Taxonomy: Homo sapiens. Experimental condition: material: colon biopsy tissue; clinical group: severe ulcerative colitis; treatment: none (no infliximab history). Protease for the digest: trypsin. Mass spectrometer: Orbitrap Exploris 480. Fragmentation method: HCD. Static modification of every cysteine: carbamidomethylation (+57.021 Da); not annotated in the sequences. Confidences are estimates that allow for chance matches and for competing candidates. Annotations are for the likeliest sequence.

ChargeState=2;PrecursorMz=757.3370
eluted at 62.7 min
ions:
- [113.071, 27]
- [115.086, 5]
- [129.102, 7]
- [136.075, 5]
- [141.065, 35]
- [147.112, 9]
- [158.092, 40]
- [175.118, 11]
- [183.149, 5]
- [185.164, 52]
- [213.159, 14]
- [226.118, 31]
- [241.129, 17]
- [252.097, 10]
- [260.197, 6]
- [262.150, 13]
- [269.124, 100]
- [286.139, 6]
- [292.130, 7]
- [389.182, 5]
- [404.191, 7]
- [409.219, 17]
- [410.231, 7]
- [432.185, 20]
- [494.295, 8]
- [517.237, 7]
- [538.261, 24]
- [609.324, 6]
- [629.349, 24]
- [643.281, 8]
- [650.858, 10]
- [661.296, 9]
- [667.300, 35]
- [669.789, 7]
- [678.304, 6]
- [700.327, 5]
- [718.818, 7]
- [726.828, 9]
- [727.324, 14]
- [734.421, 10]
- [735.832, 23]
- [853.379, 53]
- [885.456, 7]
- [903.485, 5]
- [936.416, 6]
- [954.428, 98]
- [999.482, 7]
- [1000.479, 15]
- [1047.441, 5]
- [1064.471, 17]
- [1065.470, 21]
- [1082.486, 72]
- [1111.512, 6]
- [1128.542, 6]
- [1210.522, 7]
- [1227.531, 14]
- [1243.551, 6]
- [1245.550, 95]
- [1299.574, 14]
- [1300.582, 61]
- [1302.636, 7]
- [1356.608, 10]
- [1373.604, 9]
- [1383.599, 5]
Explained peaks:
175.118,y1 +R
262.150,y2 +S
409.219,y3 +F
538.261,y4 +E
667.300,y5 +E
853.379,y6 +W
954.428,y7 +T
1082.486,y8 +Q
1245.550,y9 +Y
1373.604,y10 +Q
141.065,b1 +(+43.01)-P
269.124,b2 +Q
432.185,b3 +Y
661.296,b5 +QT
158.092,y1-NH3
936.416,y7-H2O
1064.471,y8-H2O
1065.470,y8-NH3
1227.531,y9-H2O
678.304,y10-H2O^2
252.097,b2-NH3
643.281,b5-H2O
113.071,a1
241.129,a2
404.191,a3
292.130,internal QY
136.075,imm(Y)
Suggested sequence: (+43.01)-PQYQTWEEFSR
Match confidence: 0.80
Also possible: other 0.20
Observed mass: 1512.659 Da